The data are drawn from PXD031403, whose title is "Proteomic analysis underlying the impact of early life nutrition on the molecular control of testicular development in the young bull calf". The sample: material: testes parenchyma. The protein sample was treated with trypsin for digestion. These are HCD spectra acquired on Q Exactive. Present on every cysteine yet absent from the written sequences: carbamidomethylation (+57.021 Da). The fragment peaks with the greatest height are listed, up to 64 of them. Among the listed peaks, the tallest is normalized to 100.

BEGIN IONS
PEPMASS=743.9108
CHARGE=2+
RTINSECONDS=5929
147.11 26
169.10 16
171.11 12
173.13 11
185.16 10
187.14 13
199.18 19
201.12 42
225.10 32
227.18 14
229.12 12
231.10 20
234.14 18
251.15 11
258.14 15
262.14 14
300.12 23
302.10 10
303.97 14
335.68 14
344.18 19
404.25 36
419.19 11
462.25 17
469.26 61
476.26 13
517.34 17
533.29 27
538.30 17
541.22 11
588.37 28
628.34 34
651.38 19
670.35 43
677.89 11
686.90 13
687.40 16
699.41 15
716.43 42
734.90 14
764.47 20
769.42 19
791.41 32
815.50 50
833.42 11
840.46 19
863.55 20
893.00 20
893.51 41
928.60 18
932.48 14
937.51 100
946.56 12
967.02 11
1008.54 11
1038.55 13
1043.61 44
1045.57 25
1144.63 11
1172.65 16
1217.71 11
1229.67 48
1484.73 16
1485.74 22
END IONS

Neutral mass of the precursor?
The value is 1485.807 Da, the product of (m/z − 1.00728) and 2.

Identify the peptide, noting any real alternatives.
SGLGEDLVQALGLSK
How sure: confident, 99%
Lower-ranked matches: none

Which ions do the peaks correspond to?
- y1, 147.11
- y2, 234.14
- b3, 258.14
- int. GED, 302.10
- y4, 404.25
- y5, 517.34
- b6-H2O, 541.22
- y6, 588.37
- y7-NH3, 699.41
- y7, 716.43
- prec-H2O 2+, 734.90
- y8, 815.50
- y10, 1043.61
- y11, 1172.65
- y12, 1229.67
Probable co-eluting peptide: LLSHSLLVTLASHLPSDFTPAVHASLDK (4+), giving b2 227.18, y2 262.14, y4 462.25, y5 533.29, b5 538.30, b6 651.38, y6 670.35, b7 764.47, y7 769.42, y8 840.46, y9 937.51, y10 1038.55, y14 1484.73